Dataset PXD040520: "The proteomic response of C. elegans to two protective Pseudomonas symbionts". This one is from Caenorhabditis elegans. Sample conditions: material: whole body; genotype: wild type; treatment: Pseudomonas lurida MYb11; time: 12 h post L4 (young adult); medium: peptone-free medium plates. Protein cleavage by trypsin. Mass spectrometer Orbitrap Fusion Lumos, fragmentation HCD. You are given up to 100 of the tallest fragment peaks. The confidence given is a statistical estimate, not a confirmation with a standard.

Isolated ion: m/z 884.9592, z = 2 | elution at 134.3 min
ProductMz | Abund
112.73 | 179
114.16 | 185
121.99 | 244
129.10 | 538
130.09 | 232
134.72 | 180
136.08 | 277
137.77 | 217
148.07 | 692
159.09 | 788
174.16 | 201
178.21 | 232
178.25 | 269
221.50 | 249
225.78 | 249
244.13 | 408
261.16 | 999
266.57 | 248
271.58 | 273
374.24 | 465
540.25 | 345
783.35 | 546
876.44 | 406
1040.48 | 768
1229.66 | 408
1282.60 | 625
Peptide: [-17.0265]-QELWNEKEIEILNK 90%
Modifications: cyclisation to pyroglutamate on the N-terminus; Chemical formula: C80H125N19O26; Error: -0.3 ppm; Bond coverage: 6 of 13; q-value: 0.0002; From protein: Obg-like ATPase 1 (ola-1, P91917); Taxon: Caenorhabditis elegans; Observed mass: 1767.904 Da; Residues the ladder does not order: Q1-W4, N5-E6, K7-E8, I9-E10, N13-K14
Annotated peaks:
- 261.16: y2
- 374.24: y3
- 1229.66: y10
- 540.25: b4
- 783.35: b6
- 1040.48: b8
- 1282.60: b10
- 129.10: y1-H2O
- 130.09: y1-NH3
- 244.13: y2-NH3
- 876.44: prec-NH3²⁺
- 159.09: imm. W